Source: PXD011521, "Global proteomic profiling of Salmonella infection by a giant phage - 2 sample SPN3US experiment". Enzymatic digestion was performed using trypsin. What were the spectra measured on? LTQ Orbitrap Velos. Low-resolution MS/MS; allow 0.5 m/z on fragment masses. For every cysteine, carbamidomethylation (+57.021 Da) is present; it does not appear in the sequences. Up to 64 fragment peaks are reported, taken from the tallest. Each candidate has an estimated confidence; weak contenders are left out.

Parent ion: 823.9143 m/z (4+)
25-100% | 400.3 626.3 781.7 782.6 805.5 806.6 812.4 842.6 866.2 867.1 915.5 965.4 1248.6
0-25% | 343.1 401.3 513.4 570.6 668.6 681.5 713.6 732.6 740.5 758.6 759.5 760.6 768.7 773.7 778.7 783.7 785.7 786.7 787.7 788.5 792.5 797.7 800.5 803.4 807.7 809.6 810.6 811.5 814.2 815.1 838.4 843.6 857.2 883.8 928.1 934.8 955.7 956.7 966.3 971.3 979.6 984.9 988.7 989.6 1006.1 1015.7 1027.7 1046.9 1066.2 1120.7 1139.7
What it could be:
1. GVSFFNSVGGNVVAQVTGM[+15.9949]GDNPSLSELIGPVK: 90%
Error: -5.0 ppm | Cleavages seen: 12 of 32 | Order not fixed by the main ion series: G1-V8, G9-A14, T17-M19, G20-N22, P23-S24, S26-E27, P31-K33
Assigned peaks: y3 at 343.1, y4 at 400.3, y4 isotope at 401.3, y5 at 513.4, y6 at 626.3, y14 2+ at 713.6, b16 2+ at 781.7, y16-H2O 2+ at 806.6, b8 at 838.4, y8 at 842.6, y8 isotope at 843.6, y17 2+ at 866.2, y18 2+ at 915.5, y9 at 955.7, y19 2+ at 979.6, y11 at 1139.7